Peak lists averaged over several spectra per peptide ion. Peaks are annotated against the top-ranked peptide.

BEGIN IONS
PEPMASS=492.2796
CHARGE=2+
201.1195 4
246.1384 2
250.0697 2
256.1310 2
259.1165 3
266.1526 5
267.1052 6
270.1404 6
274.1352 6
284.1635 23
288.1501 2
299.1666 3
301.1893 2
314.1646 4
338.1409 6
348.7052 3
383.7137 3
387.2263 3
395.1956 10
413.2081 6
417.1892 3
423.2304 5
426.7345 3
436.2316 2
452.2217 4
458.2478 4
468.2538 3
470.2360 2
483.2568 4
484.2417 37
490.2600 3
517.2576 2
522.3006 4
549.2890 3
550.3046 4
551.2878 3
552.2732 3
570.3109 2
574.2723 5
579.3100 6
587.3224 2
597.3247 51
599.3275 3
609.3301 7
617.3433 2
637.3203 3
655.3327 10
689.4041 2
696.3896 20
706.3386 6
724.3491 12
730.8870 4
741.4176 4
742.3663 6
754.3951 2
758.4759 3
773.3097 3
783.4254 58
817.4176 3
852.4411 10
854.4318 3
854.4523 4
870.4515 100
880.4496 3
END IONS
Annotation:
201.12	b_2
266.15	y_2-18
267.11	int(EH)
270.14	b_3-18
274.14	int(SSV)
284.16	y_2
288.15	b_3
299.17	y_5(2+)
314.16	int(LAE)
338.14	int(AEH)
348.71	y_6(2+)
395.20	y_3-18
413.21	y_3
484.24	y_4
579.31	y_5-18
597.32	y_5
696.39	y_6
783.43	y_7
852.44	y_8-18
870.45	y_8
Suggested sequence: ISSVLAEHK, probability 99%
Calculated monoisotopic mass: 982.5447 Da
Bonds covered: 7 of 8
Order taken from the database: H8-K9

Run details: Sample species: Zea mays. Fragmentation used: CID.